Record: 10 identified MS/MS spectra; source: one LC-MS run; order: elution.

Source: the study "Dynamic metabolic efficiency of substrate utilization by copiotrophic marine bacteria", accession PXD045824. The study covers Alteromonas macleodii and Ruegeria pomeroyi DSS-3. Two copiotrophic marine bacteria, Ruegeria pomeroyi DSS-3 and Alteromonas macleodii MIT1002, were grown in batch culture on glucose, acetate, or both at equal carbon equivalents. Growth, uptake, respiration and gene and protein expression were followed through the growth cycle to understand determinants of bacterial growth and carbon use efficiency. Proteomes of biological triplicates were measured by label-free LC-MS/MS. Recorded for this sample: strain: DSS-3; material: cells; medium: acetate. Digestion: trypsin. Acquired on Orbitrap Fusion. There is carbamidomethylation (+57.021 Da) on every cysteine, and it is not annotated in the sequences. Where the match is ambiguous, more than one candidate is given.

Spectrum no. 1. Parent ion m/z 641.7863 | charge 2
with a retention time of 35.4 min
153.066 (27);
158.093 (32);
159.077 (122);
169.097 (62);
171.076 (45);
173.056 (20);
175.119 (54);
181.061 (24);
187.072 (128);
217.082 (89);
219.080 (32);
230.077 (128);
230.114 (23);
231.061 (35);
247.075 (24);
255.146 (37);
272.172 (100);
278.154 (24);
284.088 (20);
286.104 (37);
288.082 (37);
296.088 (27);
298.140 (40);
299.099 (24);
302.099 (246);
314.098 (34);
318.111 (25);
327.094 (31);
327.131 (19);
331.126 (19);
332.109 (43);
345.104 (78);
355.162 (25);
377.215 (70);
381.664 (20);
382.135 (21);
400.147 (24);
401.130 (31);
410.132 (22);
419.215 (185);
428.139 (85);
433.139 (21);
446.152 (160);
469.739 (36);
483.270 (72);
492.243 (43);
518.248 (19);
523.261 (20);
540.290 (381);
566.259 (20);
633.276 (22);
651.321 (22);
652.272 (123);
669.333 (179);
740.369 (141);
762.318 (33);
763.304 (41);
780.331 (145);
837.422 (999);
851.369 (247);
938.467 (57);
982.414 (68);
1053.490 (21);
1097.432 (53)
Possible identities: {"GGDDTPAEGPNPR": "99%"}
Marked peaks: 158.093 = y1-NH3 | 159.077 = internal EG-CO | 169.097 = internal PA | 173.056 = internal GD | 175.119 = y1 | 187.072 = internal EG | 217.082 = internal DT | 230.077 = b3 | 231.061 = internal DD | 255.146 = y2-NH3 | 272.172 = y2 | 288.082 = internal GDD | 298.140 = internal PAE | 314.098 = internal DDT-H2O | 327.094 = b4-H2O | 332.109 = internal DDT | 345.104 = b4 | 355.162 = internal PAEG | 419.215 = y8^2 | 428.139 = b5-H2O | 446.152 = b5 | 469.739 = y9^2 | 483.270 = y4 | 518.248 = y10-H2O^2 | 523.261 = y5-NH3 | 540.290 = y5 | 566.259 = internal PAEGPN | 633.276 = prec-NH3^2 | 651.321 = y6-H2O | 669.333 = y6 | 740.369 = y7 | 837.422 = y8 | 938.467 = y9 | 1053.490 = y10

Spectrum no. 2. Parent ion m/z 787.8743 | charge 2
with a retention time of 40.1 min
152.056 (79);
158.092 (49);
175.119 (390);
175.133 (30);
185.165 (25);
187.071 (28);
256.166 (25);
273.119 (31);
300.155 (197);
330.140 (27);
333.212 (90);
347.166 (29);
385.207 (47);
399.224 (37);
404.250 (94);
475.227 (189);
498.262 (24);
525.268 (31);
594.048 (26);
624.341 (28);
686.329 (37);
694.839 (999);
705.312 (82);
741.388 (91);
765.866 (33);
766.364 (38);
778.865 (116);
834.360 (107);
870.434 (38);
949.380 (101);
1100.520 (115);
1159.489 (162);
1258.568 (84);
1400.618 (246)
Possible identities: {"ADIVARDETEQGDR": "99%"}
Marked peaks: 158.092 = y1-NH3 | 175.119 = y1 | 187.071 = b2 | 273.119 = y2-NH3 | 300.155 = b3 | 330.140 = y3-NH3 | 347.166 = y3 | 399.224 = b4 | 475.227 = y4 | 686.329 = y12-NH3^2 | 694.839 = y12^2 | 705.312 = y6 | 741.388 = b7 | 778.865 = prec-H2O^2 | 834.360 = y7 | 870.434 = b8 | 949.380 = y8 | 1100.520 = b10 | 1159.489 = y10-NH3 | 1258.568 = y11-NH3 | 1400.618 = b13

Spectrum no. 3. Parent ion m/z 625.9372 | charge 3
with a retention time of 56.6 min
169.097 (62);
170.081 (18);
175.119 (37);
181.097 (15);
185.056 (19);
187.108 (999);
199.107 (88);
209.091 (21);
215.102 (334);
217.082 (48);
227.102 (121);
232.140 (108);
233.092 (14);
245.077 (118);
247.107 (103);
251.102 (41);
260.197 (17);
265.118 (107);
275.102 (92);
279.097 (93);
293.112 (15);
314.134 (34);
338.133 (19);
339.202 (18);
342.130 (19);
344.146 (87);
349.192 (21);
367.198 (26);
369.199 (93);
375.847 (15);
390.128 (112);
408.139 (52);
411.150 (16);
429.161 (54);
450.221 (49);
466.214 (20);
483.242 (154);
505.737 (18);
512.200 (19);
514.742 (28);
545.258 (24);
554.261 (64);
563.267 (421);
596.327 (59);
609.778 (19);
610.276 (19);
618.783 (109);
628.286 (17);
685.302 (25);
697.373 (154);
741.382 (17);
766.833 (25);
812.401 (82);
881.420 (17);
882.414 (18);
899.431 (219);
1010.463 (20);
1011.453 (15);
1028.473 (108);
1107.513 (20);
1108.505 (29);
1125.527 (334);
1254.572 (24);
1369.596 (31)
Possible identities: {"DVEYDEPESDTINHGR": "99%"}
Marked peaks: 175.119 = y1 | 187.108 = a2 | 199.107 = internal EP-CO | 209.091 = internal EP-H2O | 215.102 = b2 | 217.082 = internal ES | 227.102 = internal EP | 232.140 = y2 | 245.077 = internal DE | 251.102 = internal YD-CO | 265.118 = internal EY-CO | 275.102 = internal EY-H2O | 279.097 = internal YD | 293.112 = internal EY | 314.134 = internal PES | 342.130 = internal DEP | 344.146 = b3 | 349.192 = y6^2 | 369.199 = y3 | 390.128 = internal EYD-H2O | 408.139 = internal EYD | 429.161 = internal PESD | 450.221 = y8^2 | 466.214 = y4-NH3 | 483.242 = y4 | 505.737 = y9-H2O^2 | 514.742 = y9^2 | 554.261 = y10-H2O^2 | 563.267 = y10^2 | 596.327 = y5 | 618.783 = y11-H2O^2 | 685.302 = y12^2 | 697.373 = y6 | 766.833 = y13^2 | 812.401 = y7 | 881.420 = y8-H2O | 899.431 = y8 | 1010.463 = y9-H2O | 1011.453 = y9-NH3 | 1028.473 = y9 | 1107.513 = y10-H2O | 1108.505 = y10-NH3 | 1125.527 = y10 | 1254.572 = y11 | 1369.596 = y12

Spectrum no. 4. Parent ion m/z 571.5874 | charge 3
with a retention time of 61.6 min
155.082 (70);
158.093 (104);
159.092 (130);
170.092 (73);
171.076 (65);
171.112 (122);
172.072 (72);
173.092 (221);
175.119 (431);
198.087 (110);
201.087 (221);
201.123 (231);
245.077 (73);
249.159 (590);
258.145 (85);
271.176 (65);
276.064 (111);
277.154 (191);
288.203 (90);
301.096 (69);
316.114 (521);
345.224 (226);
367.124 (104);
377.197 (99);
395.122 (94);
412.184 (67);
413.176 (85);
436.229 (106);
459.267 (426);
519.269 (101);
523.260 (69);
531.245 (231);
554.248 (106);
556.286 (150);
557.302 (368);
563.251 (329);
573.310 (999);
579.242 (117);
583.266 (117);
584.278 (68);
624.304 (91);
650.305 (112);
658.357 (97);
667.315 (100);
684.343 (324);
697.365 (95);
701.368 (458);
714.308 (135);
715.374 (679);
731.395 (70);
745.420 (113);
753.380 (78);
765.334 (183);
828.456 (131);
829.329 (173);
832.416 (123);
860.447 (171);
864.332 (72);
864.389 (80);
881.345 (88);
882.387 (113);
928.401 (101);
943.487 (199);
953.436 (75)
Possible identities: {"YLGTCDGNMQNGNLR": "99%"}
Marked peaks: 158.093 = y1-NH3 | 175.119 = y1 | 249.159 = a2 | 271.176 = y2-NH3 | 277.154 = b2 | 288.203 = y2 | 459.267 = y4 | 556.286 = y5-NH3 | 573.310 = y5 | 684.343 = y6-NH3 | 701.368 = y6 | 832.416 = y7 | 881.345 = b8

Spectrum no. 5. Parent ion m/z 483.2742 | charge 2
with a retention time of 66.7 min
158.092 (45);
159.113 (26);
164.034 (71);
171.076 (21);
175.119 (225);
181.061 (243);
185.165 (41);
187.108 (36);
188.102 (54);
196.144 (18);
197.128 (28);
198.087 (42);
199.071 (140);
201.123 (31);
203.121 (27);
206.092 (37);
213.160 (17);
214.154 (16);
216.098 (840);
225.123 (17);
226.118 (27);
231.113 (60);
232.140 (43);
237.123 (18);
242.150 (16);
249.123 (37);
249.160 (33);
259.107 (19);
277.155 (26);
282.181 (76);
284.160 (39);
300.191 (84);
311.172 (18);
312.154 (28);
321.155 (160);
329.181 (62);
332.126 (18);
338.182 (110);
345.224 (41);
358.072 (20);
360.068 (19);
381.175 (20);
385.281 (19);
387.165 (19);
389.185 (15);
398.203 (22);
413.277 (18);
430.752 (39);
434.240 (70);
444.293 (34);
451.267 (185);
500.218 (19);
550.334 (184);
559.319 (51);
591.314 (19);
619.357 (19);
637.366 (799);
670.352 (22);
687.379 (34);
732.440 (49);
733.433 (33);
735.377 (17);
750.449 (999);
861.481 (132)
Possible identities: {"SQLSVIYR": "99%"}
Marked peaks: 158.092 = y1-NH3 | 159.113 = internal SV-CO | 175.119 = y1 | 185.165 = internal VI-CO | 187.108 = internal SV | 188.102 = a2 | 198.087 = b2-H2O | 199.071 = b2-NH3 | 201.123 = internal LS | 213.160 = internal VI | 214.154 = internal QL-CO | 216.098 = b2 | 242.150 = internal QL | 249.160 = internal IY-CO | 277.155 = internal IY | 282.181 = internal LSV-H2O | 300.191 = internal LSV | 311.172 = b3-H2O | 312.154 = b3-NH3 | 321.155 = y2-NH3 | 329.181 = b3 | 338.182 = y2 | 398.203 = b4-H2O | 413.277 = internal LSVI | 430.752 = y7-H2O^2 | 434.240 = y3-NH3 | 451.267 = y3 | 550.334 = y4 | 619.357 = y5-H2O | 637.366 = y5 | 732.440 = y6-H2O | 750.449 = y6 | 861.481 = y7-NH3

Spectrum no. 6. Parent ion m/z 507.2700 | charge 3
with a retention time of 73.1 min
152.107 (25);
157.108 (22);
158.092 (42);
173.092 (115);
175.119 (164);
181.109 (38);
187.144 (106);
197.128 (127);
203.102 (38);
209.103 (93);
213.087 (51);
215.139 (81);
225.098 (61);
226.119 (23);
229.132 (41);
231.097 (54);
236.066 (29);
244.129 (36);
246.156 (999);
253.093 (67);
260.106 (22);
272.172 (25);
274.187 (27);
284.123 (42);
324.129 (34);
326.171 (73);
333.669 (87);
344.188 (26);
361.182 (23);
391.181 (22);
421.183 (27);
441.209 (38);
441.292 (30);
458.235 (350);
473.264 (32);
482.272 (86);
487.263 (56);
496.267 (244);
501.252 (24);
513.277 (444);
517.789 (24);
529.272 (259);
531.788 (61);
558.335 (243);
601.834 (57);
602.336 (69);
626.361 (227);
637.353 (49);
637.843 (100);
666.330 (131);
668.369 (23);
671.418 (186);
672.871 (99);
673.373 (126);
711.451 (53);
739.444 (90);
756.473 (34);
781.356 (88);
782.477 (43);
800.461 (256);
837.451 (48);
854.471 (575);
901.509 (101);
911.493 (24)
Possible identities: {"RALGDLLDHAPDAR": "99%"}
Marked peaks: 157.108 = y1-H2O | 158.092 = y1-NH3 | 175.119 = y1 | 181.109 = internal HA-CO | 209.103 = internal HA | 213.087 = internal PD | 225.098 = internal DH-CO | 229.132 = y2-NH3 | 246.156 = y2 | 253.093 = internal DH | 284.123 = internal APD | 324.129 = internal DHA | 333.669 = y6^2 | 361.182 = y3 | 391.181 = y7^2 | 421.183 = internal DHAP | 441.209 = y4-NH3 | 458.235 = y4 | 487.263 = b9-H2O^2 | 496.267 = b9^2 | 513.277 = b5 | 529.272 = y5 | 531.788 = b10^2 | 626.361 = b6 | 666.330 = y6 | 711.451 = a7 | 739.444 = b7 | 781.356 = y7 | 837.451 = b8-NH3 | 854.471 = b8

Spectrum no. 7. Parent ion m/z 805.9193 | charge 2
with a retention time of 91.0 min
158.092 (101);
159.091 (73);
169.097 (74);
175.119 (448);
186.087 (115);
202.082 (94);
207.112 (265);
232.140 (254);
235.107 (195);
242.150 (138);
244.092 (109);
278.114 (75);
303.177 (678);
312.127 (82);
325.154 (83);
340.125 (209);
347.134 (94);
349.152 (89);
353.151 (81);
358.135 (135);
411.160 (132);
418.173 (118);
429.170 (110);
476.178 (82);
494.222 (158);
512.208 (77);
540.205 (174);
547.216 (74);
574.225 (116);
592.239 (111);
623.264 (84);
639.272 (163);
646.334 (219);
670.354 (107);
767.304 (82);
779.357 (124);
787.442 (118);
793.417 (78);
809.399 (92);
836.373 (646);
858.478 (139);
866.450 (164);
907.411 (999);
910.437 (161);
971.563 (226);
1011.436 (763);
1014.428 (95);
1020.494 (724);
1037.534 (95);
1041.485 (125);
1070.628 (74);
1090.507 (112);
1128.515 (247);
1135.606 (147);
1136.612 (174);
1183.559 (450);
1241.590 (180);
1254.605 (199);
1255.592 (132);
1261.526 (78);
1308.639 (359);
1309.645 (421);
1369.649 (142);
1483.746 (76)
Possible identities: {"KLQLSMTYPMSVGR": "99%"}
Marked peaks: 158.092 = y1-NH3 | 175.119 = y1 | 232.140 = y2 | 646.334 = y6 | 809.399 = y7 | 910.437 = y8 | 1041.485 = y9 | 1128.515 = y10 | 1241.590 = y11 | 1369.649 = y12
Apparently also in the isolation window: GGAGDAYIAGGVEMMGR (2+, m/z 806.37): 186.087 = b3 | 358.135 = b5 | 429.170 = b6 | 494.222 = y4 | 592.239 = b7 | 623.264 = y5 | 779.357 = y7 | 836.373 = y8 | 907.411 = y9 | 1020.494 = y10 | 1183.559 = y11

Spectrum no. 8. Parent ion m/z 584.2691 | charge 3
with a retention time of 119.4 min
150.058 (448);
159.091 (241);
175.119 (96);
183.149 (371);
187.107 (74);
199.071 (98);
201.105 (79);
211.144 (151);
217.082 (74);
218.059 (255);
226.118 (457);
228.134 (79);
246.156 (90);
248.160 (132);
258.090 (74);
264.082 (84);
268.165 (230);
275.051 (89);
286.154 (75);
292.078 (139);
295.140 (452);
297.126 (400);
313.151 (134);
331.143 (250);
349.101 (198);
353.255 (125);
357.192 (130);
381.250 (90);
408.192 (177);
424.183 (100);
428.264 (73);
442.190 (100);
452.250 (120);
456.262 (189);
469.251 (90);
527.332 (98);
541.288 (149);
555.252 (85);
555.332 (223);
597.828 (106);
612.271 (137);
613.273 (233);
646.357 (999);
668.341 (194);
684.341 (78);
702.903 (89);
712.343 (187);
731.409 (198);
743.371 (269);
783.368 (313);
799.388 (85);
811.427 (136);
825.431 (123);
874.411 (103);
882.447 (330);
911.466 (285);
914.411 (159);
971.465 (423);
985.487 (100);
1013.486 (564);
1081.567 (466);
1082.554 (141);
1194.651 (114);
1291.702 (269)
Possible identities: {"VDGGFHVLGMPQSEFM": "90%"}
Marked peaks: 150.058 = y1 | 187.107 = a2 | 297.126 = y2 | 613.273 = b6 | 684.341 = a7 | 712.343 = b7 | 825.431 = b8 | 882.447 = b9 | 985.487 = a10 | 1013.486 = b10
Apparently also in the isolation window: MCGLPIGIKDLFCTK (3+, m/z 584.97): 248.160 = y2 | 292.078 = b2 | 349.101 = b3 | 408.192 = y3 | 668.341 = y5 | 783.368 = y6 | 911.466 = y7 | 1081.567 = y9 | 1194.651 = y10 | 1291.702 = y11

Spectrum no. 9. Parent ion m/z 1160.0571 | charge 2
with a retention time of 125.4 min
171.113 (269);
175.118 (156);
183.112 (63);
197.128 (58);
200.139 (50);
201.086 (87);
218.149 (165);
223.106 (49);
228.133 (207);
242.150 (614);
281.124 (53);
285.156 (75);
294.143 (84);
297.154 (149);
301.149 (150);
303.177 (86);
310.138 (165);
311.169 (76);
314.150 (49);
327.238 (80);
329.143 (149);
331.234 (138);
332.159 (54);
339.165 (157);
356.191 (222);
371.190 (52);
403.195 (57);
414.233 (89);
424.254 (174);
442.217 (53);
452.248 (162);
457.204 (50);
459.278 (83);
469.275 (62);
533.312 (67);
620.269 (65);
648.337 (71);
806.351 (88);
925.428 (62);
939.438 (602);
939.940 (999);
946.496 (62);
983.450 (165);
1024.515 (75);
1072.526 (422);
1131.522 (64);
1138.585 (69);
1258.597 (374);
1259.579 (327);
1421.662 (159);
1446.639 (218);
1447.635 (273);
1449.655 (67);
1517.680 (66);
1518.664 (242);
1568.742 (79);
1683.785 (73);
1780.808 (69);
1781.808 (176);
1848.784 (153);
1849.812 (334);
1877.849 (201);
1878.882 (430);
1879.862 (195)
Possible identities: {"AEAGLPPDFYWPLAEETEQR": "90%"}
Marked peaks: 175.118 = y1 | 201.086 = b2 | 242.150 = internal AGL | 301.149 = a4 | 303.177 = y2 | 310.138 = internal PPD | 329.143 = b4 | 371.190 = internal EAGL | 457.204 = internal PPDF | 620.269 = internal PPDFY | 806.351 = internal PPDFYW | 939.438 = y15^2 | 939.940 = y15^2 M+1 | 1072.526 = y9 | 1258.597 = y10 | 1421.662 = y11 | 1568.742 = y12 | 1683.785 = y13 | 1780.808 = y14 | 1877.849 = y15

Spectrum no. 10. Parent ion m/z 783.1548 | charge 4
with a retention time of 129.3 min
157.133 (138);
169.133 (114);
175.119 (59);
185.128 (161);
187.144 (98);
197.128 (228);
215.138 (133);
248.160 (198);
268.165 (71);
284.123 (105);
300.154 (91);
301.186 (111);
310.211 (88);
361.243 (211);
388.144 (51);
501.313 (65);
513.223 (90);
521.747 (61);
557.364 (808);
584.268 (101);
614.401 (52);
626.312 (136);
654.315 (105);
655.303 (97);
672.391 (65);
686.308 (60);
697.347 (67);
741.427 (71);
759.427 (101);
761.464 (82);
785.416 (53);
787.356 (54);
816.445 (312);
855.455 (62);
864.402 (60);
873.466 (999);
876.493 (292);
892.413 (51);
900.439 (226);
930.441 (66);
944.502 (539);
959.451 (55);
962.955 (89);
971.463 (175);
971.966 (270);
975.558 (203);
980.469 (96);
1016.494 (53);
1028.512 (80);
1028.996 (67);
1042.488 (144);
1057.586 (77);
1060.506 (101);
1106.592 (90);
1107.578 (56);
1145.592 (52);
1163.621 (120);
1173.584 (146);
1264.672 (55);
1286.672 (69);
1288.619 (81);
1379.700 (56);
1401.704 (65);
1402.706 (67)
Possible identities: {"LTAGSNGALDPADFDRTVGTLLAGGSDPVITK": "90%"}
Marked peaks: 157.133 = internal AL-CO | 185.128 = internal AL | 187.144 = a2 | 197.128 = b2-H2O | 215.138 = b2 | 248.160 = y2 | 268.165 = b3-H2O | 284.123 = internal DPA | 300.154 = internal ALD | 310.211 = internal PVI | 361.243 = y3 | 557.364 = y5 | 584.268 = b7-NH3 | 654.315 = b8-H2O | 655.303 = b8-NH3 | 672.391 = y6 | 759.427 = y7 | 785.416 = b9 | 816.445 = y8 | 855.455 = y9-H2O | 873.466 = y9 | 900.439 = b10 | 944.502 = y10 | 971.463 = b20-H2O^2 | 971.966 = b20-NH3^2 | 980.469 = b20^2 | 1057.586 = y11